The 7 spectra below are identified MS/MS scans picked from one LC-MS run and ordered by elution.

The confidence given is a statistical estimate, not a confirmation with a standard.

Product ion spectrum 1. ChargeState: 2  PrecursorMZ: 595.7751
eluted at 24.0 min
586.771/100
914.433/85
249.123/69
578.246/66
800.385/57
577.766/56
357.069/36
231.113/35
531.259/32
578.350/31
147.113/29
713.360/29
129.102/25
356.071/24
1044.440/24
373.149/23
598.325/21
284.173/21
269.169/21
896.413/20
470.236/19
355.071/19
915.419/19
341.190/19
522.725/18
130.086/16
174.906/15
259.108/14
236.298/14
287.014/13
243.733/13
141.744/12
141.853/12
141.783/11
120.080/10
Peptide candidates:
1) EFNSDKEGHK - near certain, 99%
Precursor mass error: -0.6 ppm
Annotated peaks: 120.080 (immonium F), 129.102 (y1-H2O), 130.086 (y1-NH3), 147.113 (y1), 249.123 (a2), 259.108 (b2-H2O), 284.173 (y2), 341.190 (y3), 373.149 (b3-H2O), 470.236 (y4), 522.725 (b9++), 531.259 (y9++), 586.771 (precursor-H2O++), 598.325 (y5), 713.360 (y6), 800.385 (y7), 896.413 (y8-H2O), 914.433 (y8), 1044.440 (b9)

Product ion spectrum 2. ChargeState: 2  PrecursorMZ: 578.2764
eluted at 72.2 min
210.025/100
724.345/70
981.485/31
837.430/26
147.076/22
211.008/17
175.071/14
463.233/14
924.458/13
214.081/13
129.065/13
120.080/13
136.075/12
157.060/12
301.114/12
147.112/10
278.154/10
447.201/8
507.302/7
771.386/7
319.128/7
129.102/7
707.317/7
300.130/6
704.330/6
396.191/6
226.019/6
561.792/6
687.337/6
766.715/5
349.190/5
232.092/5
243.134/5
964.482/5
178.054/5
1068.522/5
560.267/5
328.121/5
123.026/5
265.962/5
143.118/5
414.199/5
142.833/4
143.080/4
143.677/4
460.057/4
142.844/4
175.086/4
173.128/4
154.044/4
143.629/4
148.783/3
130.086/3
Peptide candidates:
1) SSGSLFNNAMK - near certain, 99%
Precursor mass error: -0.7 ppm
Annotated peaks: 120.080 (immonium F), 129.102 (y1-H2O), 130.086 (y1-NH3), 147.076 (a2), 147.112 (y1), 157.060 (b2-H2O), 175.071 (b2), 214.081 (b3-H2O), 232.092 (b3), 278.154 (y2), 300.130 (int NNA), 301.114 (b4-H2O), 319.128 (b4), 349.190 (y3), 414.199 (b5-H2O), 447.201 (int FNNA), 463.233 (y4), 707.317 (y6-NH3), 724.345 (y6), 837.430 (y7), 924.458 (y8), 981.485 (y9), 1068.522 (y10)

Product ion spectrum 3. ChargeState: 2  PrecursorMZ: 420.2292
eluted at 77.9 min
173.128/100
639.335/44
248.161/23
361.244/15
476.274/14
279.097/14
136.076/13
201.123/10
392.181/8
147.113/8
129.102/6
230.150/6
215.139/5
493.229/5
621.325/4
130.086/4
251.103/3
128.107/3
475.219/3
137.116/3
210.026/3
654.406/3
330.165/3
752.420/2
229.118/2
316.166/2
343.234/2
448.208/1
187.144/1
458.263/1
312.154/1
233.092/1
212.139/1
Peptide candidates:
1) SLYDLTK - near certain, 99%
Precursor mass error: +0.3 ppm
Annotated peaks: 129.102 (y1-H2O), 130.086 (y1-NH3), 136.076 (immonium Y), 147.113 (y1), 173.128 (a2), 187.144 (int LT-CO), 201.123 (b2), 215.139 (int LT), 229.118 (int DL), 230.150 (y2-H2O), 248.161 (y2), 251.103 (int YD-CO), 279.097 (int YD), 312.154 (int DLT-H2O), 330.165 (int DLT), 343.234 (y3-H2O), 361.244 (y3), 392.181 (int LYD), 458.263 (y4-H2O), 476.274 (y4), 493.229 (int YDLT), 621.325 (y5-H2O), 639.335 (y5), 752.420 (y6)

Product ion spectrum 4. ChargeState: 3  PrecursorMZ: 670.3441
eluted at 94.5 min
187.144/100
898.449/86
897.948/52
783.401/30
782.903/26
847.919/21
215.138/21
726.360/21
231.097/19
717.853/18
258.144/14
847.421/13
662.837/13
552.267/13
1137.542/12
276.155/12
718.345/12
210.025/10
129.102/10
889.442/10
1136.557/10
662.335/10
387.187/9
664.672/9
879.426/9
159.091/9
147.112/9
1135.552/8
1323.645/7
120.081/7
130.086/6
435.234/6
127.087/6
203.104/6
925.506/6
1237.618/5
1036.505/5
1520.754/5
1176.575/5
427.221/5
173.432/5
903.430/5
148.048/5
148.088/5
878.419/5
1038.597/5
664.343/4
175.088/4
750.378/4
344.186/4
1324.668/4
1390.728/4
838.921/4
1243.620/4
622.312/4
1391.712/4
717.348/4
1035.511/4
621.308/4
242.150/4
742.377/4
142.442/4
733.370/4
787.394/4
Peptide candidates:
1) TLTEIQSTADRQIFEEK - near certain, 99%
Precursor mass error: -0.4 ppm
Annotated peaks: 120.081 (immonium F), 129.102 (y1-H2O), 130.086 (y1-NH3), 147.112 (y1), 187.144 (a2), 203.104 (y3++), 215.138 (b2), 231.097 (int TE), 242.150 (int IQ), 258.144 (y2-H2O), 276.155 (y2), 387.187 (y3-H2O), 427.221 (b4-H2O), 552.267 (y4), 662.335 (y11++), 662.837 (y11++ 13C), 664.343 (precursor-H2O+++), 664.672 (precursor-NH3+++), 717.348 (y12-H2O++), 717.853 (y12-NH3++), 726.360 (y12++), 782.903 (y13++), 783.401 (y13++ 13C), 838.921 (y14-NH3++), 847.421 (y14++), 847.919 (y14++ 13C), 889.442 (y15-NH3++), 897.948 (y15++), 898.449 (y15++ 13C), 1323.645 (y11)

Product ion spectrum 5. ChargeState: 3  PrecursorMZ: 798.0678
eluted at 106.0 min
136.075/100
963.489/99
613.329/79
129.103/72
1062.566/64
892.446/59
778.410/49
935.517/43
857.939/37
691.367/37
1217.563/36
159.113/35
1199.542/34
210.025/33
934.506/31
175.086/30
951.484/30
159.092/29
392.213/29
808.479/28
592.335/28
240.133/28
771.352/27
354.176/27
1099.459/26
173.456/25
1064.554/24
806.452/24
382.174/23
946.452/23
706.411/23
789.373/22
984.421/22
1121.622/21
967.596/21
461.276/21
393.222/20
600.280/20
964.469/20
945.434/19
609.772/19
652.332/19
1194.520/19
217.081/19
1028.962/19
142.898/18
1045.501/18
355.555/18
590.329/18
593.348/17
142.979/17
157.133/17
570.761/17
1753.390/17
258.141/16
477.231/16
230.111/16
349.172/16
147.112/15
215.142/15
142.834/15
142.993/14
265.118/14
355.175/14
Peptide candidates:
1) YTQVWSHDVTIVANSTEASRK - near certain, 99%
Precursor mass error: -0.1 ppm
Annotated peaks: 129.103 (y1-H2O), 136.075 (immonium Y), 147.112 (y1), 159.092 (immonium W), 265.118 (b2), 461.276 (y4), 590.329 (y5), 600.280 (b10-H2O++), 691.367 (y6), 778.410 (y7), 857.939 (y16++), 892.446 (y8), 946.452 (y9-NH3), 963.489 (y9), 1045.501 (b19++), 1062.566 (y10), 1064.554 (y19++), 1199.542 (b10-H2O), 1217.563 (b10)

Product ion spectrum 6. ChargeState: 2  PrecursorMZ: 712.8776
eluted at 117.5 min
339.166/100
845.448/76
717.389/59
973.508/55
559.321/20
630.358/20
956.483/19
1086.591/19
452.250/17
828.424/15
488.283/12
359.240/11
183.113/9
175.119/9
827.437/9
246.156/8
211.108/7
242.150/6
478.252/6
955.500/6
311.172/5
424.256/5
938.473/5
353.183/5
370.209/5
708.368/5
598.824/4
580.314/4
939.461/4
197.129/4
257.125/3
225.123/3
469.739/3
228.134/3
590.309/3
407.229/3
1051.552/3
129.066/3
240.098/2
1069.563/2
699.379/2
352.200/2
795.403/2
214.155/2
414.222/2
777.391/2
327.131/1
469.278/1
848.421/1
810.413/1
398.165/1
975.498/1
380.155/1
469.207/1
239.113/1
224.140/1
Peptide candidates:
1) (-17.03)-QLNLYGFRKM(+15.99)R - very likely, 95%
Precursor mass error: +0.8 ppm
Annotated peaks: 175.119 (y1), 197.129 (a2), 225.123 (b2), 228.134 (int LN), 311.172 (a3), 339.166 (b3), 424.256 (a4), 452.250 (b4), 956.483 (y7-NH3), 973.508 (y7), 975.498 (b8), 1069.563 (y8-NH3), 1086.591 (y8)

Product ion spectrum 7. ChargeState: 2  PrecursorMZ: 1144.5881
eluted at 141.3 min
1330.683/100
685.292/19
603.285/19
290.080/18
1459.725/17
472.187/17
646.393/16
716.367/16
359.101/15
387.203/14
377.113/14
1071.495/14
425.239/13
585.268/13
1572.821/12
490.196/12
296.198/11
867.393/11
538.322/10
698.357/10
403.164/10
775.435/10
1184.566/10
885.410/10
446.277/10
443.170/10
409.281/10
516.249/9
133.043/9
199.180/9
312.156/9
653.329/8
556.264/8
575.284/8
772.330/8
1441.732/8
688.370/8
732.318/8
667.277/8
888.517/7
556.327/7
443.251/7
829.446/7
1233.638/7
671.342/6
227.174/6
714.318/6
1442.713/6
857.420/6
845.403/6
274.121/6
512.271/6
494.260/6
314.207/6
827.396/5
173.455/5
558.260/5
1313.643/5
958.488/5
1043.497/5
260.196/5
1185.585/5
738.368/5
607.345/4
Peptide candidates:
1) LLC(+57.02)ESLLEPGC(+57.02)QLESLWIK - near certain, 99%
Precursor mass error: +1.1 ppm
Annotated peaks: 133.043 (immonium C(cam)), 199.180 (a2), 227.174 (b2), 260.196 (y2), 274.121 (int LC(+57.02)), 290.080 (int C(+57.02)E), 296.198 (int SLL-H2O), 314.207 (int SLL), 359.101 (int C(+57.02)ES-H2O), 377.113 (int C(+57.02)ES), 387.203 (b3), 403.164 (int LC(+57.02)E), 443.170 (int PGC(+57.02)Q), 443.251 (int ESLL), 446.277 (y3), 490.196 (int LC(+57.02)ES), 516.249 (b4), 575.284 (a5), 585.268 (b5-H2O), 603.285 (b5), 646.393 (y5), 688.370 (a6), 698.357 (b6-H2O), 716.367 (b6), 775.435 (y6), 829.446 (b7), 888.517 (y7), 958.488 (b8), 1233.638 (y10), 1313.643 (y11-NH3), 1330.683 (y11), 1441.732 (y12-H2O), 1442.713 (y12-NH3), 1459.725 (y12), 1572.821 (y13)

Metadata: Proteins were subjected to digestion with trypsin. How were the spectra acquired? On Orbitrap Fusion, using HCD.